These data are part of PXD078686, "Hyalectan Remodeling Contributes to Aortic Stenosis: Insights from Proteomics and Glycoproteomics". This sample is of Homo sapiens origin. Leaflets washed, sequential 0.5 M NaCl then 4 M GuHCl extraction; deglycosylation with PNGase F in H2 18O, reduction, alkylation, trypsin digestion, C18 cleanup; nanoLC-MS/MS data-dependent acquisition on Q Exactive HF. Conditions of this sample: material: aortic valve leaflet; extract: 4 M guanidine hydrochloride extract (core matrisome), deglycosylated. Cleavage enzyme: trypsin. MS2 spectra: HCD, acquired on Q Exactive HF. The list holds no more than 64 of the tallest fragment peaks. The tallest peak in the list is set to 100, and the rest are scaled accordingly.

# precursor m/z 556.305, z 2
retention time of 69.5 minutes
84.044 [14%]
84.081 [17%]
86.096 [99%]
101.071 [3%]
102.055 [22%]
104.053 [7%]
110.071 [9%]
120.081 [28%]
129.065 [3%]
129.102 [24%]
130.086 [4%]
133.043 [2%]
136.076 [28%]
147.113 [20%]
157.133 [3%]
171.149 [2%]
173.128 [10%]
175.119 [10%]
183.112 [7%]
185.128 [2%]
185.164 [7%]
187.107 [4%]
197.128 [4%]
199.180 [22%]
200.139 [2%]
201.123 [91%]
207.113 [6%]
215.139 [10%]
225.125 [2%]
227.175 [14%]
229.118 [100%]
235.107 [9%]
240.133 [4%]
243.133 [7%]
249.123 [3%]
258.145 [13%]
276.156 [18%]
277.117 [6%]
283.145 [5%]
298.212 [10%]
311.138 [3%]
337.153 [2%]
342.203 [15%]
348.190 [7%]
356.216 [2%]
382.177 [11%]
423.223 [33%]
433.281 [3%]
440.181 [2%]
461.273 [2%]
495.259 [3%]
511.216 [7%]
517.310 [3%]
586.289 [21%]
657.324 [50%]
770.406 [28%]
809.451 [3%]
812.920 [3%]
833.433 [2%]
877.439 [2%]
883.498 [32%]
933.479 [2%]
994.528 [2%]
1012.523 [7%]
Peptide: VELIAYFEK
Posterior probability: 0.99
PTMs: none
Chemical formula: C54H82N10O15
Theoretical neutral mass: 1110.5961 Da
Explained intensity: 89%
Bonds covered: 7 of 8
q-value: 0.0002
Organism: Homo sapiens
Neutral mass: 1110.595 Da
Stretches of unproven order: V1-E2
Peak labels: 84.044 immonium E-18, 84.081 immonium K-17, 86.096 immonium L/I, 102.055 immonium E, 120.081 immonium F, 129.102 y1-18, 130.086 y1-17, 136.076 immonium Y, 147.113 y1, 157.133 internal IA-28, 185.128 internal IA, 199.180 internal LI-28, 201.123 a2, 207.113 internal AY-28, 215.139 internal EL-28, 225.125 internal EL-18, 227.175 internal LI, 229.118 b2, 235.107 internal AY, 243.133 internal EL, 249.123 internal FE-28, 258.145 y2-18, 276.156 y2, 277.117 internal FE, 283.145 internal YF-28, 298.212 internal LIA, 311.138 internal YF, 342.203 b3, 348.190 internal IAY, 356.216 internal ELI, 382.177 internal AYF, 423.223 y3, 440.181 internal YFE, 461.273 internal LIAY, 495.259 internal IAYF, 511.216 internal AYFE, 586.289 y4, 657.324 y5, 770.406 y6, 883.498 y7, 994.528 y8-18